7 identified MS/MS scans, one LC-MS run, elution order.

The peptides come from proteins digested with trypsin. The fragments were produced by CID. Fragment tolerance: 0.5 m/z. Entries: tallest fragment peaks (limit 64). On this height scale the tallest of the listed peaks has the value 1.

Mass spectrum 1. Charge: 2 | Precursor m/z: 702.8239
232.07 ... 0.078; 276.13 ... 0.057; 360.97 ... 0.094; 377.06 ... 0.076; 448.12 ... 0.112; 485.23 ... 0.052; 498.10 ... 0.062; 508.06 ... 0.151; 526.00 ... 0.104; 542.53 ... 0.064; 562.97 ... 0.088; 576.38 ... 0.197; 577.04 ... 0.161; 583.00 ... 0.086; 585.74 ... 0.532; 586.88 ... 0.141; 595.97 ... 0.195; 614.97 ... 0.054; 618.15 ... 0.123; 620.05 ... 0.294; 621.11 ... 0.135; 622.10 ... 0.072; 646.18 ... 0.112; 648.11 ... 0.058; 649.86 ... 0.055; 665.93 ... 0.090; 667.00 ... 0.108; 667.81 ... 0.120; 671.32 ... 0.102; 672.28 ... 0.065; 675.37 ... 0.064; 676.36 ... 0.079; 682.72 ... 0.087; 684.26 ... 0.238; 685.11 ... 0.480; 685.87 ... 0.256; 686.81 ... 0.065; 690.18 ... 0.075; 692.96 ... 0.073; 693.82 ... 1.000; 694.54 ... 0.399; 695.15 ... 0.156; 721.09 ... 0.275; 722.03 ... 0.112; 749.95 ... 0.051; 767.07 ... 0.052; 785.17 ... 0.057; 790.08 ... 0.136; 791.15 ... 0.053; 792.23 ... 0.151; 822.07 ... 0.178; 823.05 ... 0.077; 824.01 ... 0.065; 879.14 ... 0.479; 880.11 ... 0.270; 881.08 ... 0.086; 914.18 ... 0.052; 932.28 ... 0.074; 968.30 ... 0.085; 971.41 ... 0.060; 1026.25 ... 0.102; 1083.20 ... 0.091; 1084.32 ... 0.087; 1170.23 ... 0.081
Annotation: 693.82 p-H2O++ | 585.74 y12++ | 879.14 y9 | 694.54 p-NH3++ | 620.05 y6 | 721.09 y7 | 880.11 y9 M+1 | 684.26 b7 | 822.07 y8 | 508.06 b5-H2O | 621.11 y6 M+1 | 722.03 y7 M+1 | 448.12 y4 | 526.00 b5 | 1026.25 y10 | 360.97 b4-H2O or y7++ | 1083.20 y11 | 665.93 b7-H2O | 562.97 y5 | 583.00 b6 | 1170.23 y12 | 823.05 y8 M+1 | 498.10 a5 | 785.17 b8 | 767.07 b8-H2O
Ranked matches:
* SFSGFGTTGDTTAR (confidence 99%)
Order not shown by the fragments: S1-F2, T11-R14

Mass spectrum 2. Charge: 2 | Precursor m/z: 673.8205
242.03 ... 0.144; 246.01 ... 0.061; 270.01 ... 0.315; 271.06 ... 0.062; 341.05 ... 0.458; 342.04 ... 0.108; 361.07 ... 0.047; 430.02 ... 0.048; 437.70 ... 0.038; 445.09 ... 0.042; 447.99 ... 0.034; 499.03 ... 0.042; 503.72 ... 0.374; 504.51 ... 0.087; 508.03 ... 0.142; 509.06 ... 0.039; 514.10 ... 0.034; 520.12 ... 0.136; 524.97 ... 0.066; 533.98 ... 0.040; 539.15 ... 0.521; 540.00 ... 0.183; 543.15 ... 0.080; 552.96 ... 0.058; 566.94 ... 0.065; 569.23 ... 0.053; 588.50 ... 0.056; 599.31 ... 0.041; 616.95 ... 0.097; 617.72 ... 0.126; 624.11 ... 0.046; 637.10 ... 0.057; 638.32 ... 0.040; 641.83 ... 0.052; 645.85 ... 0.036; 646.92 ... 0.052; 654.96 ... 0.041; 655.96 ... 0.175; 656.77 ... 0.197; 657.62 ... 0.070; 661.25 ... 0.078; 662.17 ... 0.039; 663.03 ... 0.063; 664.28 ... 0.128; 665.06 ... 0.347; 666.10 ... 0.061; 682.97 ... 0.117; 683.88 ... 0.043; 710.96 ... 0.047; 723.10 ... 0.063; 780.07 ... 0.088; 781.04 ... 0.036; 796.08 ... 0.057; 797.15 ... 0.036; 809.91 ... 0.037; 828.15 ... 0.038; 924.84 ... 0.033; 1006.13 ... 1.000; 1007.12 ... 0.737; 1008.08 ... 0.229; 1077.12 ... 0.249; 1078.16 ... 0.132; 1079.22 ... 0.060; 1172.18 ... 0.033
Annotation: 1006.13 y9 | 1007.12 y9 M+1 | 539.15 y10++ | 341.05 b4 | 503.72 y9++ | 665.06 p-H2O++ | 270.01 b3 | 1077.12 y10 | 242.03 a3 | 508.03 y4 | 1078.16 y10 M+1 | 616.95 y12++ | 780.07 y7 | 566.94 b6 | 723.10 y6 | 246.01 y2 | 361.07 y3 | 710.96 b8 | 624.11 b7 | 509.06 y4 M+1 | 781.04 y7 M+1 | 1172.18 b12
Ranked matches:
* (+42.01)-AGVAPEGSQFDAR (confidence 99%)
Order not shown by the fragments: G2-V3, P5-E6

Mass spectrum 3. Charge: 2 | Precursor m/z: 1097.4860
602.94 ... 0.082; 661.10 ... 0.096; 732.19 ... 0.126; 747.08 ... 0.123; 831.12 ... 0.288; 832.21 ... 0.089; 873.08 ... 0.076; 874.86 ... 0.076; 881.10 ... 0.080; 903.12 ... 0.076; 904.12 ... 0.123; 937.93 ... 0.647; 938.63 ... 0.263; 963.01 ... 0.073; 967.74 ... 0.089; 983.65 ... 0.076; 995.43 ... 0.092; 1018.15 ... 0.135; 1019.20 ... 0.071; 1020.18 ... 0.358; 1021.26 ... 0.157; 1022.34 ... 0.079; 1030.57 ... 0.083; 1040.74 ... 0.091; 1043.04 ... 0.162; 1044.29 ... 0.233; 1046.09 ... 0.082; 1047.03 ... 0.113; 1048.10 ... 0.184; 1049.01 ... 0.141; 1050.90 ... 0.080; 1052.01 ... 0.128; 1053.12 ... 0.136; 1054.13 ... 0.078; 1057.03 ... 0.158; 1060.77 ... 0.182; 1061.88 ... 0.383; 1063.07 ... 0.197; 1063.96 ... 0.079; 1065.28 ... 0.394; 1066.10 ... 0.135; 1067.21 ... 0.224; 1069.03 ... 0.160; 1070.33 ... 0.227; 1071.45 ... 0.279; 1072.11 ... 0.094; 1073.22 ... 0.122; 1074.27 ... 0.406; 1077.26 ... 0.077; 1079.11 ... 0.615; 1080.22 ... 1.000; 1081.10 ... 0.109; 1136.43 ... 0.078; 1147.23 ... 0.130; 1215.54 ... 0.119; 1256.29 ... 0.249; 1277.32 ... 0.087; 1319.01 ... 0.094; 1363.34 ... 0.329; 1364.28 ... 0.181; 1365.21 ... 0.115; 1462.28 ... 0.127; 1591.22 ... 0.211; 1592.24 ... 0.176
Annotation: 937.93 y17++ | 1363.34 y12 | 831.12 b8 | 1364.28 y12 M+1 | 732.19 b7 | 995.43 y18++ | 832.21 b8 M+1
Ranked matches:
* M(+15.99)GDPSVEVSEENQDAAQMLK (confidence 90%)
Order not shown by the fragments: M1-G2, P4-E7, S9-K20

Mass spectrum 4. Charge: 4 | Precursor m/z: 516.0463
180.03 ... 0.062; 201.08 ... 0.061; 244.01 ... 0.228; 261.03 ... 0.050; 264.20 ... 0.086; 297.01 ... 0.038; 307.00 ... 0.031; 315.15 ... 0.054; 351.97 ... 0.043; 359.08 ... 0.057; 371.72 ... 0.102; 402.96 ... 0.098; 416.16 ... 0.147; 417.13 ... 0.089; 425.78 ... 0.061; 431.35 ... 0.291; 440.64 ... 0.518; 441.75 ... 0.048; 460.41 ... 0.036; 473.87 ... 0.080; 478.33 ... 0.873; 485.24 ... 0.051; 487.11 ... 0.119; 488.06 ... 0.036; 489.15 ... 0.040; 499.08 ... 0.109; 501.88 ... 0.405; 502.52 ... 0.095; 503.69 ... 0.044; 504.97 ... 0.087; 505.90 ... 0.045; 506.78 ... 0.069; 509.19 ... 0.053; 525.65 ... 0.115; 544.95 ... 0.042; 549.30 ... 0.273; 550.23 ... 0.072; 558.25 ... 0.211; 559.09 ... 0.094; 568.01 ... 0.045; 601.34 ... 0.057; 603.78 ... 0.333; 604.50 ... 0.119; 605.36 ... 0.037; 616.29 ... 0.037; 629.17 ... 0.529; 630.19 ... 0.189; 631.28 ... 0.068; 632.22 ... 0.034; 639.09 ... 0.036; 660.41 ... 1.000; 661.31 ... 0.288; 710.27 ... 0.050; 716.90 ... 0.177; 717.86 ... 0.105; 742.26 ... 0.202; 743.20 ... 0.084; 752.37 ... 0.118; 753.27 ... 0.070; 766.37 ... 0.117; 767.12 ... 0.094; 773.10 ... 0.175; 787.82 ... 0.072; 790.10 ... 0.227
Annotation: 660.41 b12++ | 478.33 b13+++ | 629.17 y7 | 440.64 b12+++ | 501.88 b14+++ | 603.78 b11++ | 549.30 b16+++ | 244.01 y5++ | 790.10 y15++ | 558.25 y6 | 742.26 y8 | 630.19 y7 M+1 | 716.90 b13++ | 416.16 y4 | 487.11 y5 | 752.37 b14++ | 525.65 b15+++ | 371.72 y8++ | 402.96 b11+++ | 559.09 y6 M+1 | 743.20 y8 M+1 | 787.82 b15++ | 359.08 y3 | 297.01 a3 | 488.06 y5 M+1 | 307.00 b3-H2O
Ranked matches:
* KPVASIC(+57.02)HGQQILAAAGVLK (confidence 99%)
Order not shown by the fragments: K1-S5, I6-Q11, V18-K20

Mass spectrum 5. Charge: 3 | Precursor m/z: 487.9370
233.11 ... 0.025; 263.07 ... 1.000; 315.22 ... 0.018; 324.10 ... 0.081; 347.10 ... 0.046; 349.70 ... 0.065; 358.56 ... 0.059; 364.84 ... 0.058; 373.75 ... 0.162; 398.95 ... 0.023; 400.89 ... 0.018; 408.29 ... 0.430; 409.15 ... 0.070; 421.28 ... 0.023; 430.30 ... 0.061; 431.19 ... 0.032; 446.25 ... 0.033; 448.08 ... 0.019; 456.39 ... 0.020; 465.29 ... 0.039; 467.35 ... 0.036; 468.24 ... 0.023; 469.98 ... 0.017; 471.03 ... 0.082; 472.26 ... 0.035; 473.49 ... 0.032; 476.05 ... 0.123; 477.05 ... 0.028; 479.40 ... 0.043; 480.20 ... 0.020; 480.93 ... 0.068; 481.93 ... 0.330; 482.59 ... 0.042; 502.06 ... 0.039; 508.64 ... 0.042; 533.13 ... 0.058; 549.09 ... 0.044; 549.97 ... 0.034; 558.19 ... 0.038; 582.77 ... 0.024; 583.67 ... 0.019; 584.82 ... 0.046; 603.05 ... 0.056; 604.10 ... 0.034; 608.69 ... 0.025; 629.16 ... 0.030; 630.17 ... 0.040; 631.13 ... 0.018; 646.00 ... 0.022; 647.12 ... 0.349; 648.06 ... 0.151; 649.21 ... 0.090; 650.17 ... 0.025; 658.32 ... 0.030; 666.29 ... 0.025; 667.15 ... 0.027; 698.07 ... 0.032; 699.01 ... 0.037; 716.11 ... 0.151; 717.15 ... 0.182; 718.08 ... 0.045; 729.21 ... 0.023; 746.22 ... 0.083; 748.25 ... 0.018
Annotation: 408.29 b8++ | 647.12 y6 | 481.93 p-H2O+++ | 373.75 y7++ | 648.06 y6 M+1 | 716.11 b7 | 746.22 y7 | 324.10 y6++ | 533.13 y5 | 603.05 b6 | 347.10 y3 | 630.17 y6-NH3 | 502.06 b5 | 629.16 y6-H2O | 631.13 y6-NH3 M+1
Ranked matches:
* GPEFATIVNSVTVK (confidence 99%)
Order not shown by the fragments: G1-A5, S10-V11, T12-K14

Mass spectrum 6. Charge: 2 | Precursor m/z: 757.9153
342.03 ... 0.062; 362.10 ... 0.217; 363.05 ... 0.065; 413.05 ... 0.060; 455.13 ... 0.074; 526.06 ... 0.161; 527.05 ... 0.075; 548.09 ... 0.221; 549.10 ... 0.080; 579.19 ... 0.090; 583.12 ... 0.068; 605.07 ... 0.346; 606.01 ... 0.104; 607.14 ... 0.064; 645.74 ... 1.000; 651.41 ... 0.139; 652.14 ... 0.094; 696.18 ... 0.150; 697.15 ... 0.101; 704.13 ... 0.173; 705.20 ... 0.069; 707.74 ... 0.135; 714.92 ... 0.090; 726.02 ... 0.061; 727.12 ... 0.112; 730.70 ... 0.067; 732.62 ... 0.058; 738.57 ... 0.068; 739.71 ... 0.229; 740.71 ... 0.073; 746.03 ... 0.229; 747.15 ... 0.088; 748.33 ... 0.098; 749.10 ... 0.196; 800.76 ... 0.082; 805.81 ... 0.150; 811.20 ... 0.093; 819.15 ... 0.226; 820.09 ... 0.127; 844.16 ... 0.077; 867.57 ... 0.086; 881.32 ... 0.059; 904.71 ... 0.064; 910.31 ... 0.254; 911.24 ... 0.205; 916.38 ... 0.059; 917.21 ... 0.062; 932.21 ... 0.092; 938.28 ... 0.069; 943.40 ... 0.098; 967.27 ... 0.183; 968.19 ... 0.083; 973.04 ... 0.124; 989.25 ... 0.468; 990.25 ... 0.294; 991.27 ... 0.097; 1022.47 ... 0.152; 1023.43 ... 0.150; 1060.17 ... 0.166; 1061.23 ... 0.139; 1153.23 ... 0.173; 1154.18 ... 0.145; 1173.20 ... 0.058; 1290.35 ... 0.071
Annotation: 989.25 y9 | 605.07 y5 | 990.25 y9 M+1 | 910.31 b9 | 819.15 y7 | 548.09 y4 | 362.10 y3 | 967.27 b10 | 704.13 y6 | 1060.17 y10 | 526.06 b5 | 696.18 b7 | 1061.23 y10 M+1 | 820.09 y7 M+1 | 606.01 y5 M+1 | 811.20 b8 | 932.21 y8 | 968.19 b10 M+1 | 549.10 y4 M+1 | 527.05 b5 M+1 | 455.13 b4 | 705.20 y6 M+1 | 583.12 b6 | 363.05 y3 M+1 | 342.03 b3
Ranked matches:
* LVEIAGLDVGWSQK (confidence 99%)
Order not shown by the fragments: L1-E3, S12-K14

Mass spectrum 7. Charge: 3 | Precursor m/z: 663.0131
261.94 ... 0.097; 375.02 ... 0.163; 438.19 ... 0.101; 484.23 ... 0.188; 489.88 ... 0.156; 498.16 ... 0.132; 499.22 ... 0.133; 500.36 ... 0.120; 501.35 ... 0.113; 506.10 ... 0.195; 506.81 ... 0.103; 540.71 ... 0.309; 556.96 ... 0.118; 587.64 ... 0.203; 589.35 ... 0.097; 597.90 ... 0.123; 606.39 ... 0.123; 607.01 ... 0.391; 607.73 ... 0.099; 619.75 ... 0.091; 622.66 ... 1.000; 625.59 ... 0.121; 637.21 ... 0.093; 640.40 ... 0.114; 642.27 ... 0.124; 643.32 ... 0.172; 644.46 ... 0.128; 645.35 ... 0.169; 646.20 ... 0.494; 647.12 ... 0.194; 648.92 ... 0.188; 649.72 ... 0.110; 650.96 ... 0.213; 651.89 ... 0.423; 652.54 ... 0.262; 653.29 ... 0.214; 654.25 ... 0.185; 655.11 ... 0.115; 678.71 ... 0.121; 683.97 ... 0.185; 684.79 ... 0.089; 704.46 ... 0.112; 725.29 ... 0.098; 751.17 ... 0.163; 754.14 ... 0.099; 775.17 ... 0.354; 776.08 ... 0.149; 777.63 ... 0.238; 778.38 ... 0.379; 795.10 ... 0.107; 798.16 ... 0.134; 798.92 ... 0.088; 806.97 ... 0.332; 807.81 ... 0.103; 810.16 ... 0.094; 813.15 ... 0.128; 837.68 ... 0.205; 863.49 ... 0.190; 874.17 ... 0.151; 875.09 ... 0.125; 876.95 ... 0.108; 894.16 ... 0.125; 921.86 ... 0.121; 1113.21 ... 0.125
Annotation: 646.20 y6 | 651.89 y12++ | 607.01 b11++ | 775.17 y7 | 806.97 b15++ | 587.64 y11++ | 647.12 y6 M+1 | 863.49 b16++ | 375.02 y3 | 874.17 y8 | 776.08 y7 M+1 | 813.15 b7 | 894.16 y16++ | 261.94 y2
Ranked matches:
* SLIEQIETAQVEDGVLDK (confidence 99%)
Order not shown by the fragments: S1-L2, I3-I6, T8-Q10, D13-V15, D17-K18